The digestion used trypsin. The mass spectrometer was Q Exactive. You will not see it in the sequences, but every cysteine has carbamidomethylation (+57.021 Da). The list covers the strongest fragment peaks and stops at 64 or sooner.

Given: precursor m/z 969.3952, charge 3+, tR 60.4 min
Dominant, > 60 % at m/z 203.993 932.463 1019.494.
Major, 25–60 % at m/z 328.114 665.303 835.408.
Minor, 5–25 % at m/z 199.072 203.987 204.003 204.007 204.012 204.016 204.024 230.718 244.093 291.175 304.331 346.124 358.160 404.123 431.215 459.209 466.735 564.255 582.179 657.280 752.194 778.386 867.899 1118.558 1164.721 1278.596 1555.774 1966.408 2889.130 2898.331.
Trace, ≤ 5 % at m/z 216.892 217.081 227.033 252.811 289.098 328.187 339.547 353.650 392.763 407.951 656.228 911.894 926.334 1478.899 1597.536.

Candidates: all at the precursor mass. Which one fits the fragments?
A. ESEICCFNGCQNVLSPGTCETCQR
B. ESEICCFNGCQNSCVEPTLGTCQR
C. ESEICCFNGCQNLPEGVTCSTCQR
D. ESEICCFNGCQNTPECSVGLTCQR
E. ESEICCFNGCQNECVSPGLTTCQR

Answer: E, ESEICCFNGCQNECVSPGLTTCQR.

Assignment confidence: 0.99
Fragment ions: [(564.255, "y4"), (665.303, "y5"), (778.386, "y6"), (835.408, "y7"), (932.463, "y8"), (466.735, "y8^2"), (1019.494, "y9"), (1118.558, "y10"), (1278.596, "y11"), (217.081, "b2"), (346.124, "b3"), (459.209, "b4"), (926.334, "b7"), (199.072, "b2-H2O"), (328.114, "b3-H2O"), (431.215, "a4"), (244.093, "internal-NE"), (289.098, "internal-CQ"), (404.123, "internal-NEC"), (582.179, "internal-CCFN")]